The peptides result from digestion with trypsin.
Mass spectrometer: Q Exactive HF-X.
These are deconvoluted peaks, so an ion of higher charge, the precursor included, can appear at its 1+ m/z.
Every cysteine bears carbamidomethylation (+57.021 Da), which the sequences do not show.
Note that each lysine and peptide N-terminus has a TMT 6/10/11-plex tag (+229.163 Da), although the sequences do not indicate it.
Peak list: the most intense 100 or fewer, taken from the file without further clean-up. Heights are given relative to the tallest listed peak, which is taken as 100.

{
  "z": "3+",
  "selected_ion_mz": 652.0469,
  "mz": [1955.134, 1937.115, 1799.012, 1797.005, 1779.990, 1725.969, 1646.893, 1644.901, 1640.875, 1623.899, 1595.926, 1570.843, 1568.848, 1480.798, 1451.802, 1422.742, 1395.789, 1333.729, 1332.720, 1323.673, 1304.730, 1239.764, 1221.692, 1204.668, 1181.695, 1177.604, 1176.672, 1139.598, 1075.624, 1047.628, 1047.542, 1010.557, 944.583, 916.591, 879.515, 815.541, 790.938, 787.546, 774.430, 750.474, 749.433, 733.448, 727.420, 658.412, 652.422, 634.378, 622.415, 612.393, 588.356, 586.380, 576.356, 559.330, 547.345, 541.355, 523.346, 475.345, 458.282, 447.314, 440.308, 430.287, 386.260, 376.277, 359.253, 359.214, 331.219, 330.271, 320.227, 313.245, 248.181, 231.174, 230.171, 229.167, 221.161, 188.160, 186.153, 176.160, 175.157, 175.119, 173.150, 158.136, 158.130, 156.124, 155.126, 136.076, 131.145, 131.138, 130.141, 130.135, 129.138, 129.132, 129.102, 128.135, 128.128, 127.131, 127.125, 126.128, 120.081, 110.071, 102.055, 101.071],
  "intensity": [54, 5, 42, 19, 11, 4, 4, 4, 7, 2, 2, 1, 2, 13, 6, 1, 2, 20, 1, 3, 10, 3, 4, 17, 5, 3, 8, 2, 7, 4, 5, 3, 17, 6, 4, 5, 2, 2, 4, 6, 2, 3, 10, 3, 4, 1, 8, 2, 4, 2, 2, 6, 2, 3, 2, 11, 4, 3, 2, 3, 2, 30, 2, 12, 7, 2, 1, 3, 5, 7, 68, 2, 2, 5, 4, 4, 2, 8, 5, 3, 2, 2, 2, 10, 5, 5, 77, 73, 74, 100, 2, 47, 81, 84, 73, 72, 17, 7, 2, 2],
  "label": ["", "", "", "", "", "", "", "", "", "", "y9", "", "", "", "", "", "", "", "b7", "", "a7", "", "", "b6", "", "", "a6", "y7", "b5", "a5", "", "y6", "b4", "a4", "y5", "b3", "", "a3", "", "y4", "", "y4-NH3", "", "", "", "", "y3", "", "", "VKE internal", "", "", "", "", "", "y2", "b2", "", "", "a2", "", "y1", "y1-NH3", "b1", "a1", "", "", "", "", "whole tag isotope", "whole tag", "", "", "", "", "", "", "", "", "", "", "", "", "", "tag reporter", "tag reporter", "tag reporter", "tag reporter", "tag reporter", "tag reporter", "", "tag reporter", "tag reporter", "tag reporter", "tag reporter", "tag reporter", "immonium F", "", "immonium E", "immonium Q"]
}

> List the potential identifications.
EVKEMEQFVK
ID confidence: 0.99

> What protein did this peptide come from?
Testin (TES, Q9UGI8), residues 171 to 180.